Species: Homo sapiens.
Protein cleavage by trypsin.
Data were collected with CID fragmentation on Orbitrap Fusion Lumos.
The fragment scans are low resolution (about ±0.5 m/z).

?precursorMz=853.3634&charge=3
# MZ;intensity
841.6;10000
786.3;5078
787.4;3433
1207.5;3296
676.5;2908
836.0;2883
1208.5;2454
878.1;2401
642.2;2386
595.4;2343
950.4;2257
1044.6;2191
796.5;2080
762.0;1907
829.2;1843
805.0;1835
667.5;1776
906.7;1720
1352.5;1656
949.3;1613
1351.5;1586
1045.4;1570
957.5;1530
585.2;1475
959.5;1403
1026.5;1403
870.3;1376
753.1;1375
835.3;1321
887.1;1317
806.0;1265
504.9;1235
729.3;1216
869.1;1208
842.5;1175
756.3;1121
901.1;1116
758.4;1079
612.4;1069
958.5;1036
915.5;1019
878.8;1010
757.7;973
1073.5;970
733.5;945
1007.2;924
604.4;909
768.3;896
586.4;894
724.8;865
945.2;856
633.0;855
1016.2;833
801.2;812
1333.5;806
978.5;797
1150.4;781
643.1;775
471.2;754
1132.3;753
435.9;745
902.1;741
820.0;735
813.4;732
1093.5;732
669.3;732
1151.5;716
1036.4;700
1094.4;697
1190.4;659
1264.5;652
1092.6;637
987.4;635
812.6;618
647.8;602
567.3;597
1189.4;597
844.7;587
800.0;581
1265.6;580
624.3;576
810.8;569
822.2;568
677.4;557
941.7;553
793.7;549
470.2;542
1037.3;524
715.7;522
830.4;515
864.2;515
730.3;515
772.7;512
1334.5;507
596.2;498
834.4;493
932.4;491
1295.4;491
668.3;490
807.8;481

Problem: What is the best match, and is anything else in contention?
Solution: (tmtpro)-GSYGSGGSSYGSGGGSYGSGGGGGGHGS (high, 99%)

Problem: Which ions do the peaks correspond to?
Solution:
y6 471.2
y8 585.2
y16(2+) or b10(2+) 604.4
b3 612.4
y9-H2O 624.3
y9 642.2
y9+i 643.1
y17(2+) 647.8
b4 669.3
y18(2+) or b12(2+) 676.5
y10 729.3
y10+i 730.3
b14(2+) 733.5
b5 756.3
y19(2+) 757.7
b15(2+) 762.0
y11-H2O 768.3
y11 786.3
b16-H2O(2+) 796.5
y20(2+) 801.2
b6 813.4
y21-H2O(2+) 836.0
y21(2+) 844.7
b17-H2O(2+) 878.1
b17(2+) 887.1
b18(2+) 915.5
y12 949.3
b8 957.5
b8+i 958.5
b20(2+) 987.4
b21(2+) 1016.2
y13 1036.4
y13+i 1037.3
b22(2+) 1044.6
y14 1093.5
y15 1150.4
y15+i 1151.5
b10 or y16 1207.5
b11 1264.5
b11+i 1265.6
y18 or b12 1351.5

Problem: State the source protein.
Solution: Keratin, type II cytoskeletal 1 (KRT1, P04264), residues 550 to 577.

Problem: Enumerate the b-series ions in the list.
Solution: b3, b4, b5, b6, b8, b11, b14, b15, b17, b18, b20, b21 and b22.

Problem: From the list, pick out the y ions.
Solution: y6, y8, y9, y10, y11, y12, y13, y14, y15, y17, y19, y20 and y21.

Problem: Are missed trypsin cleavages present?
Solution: Zero missed sites.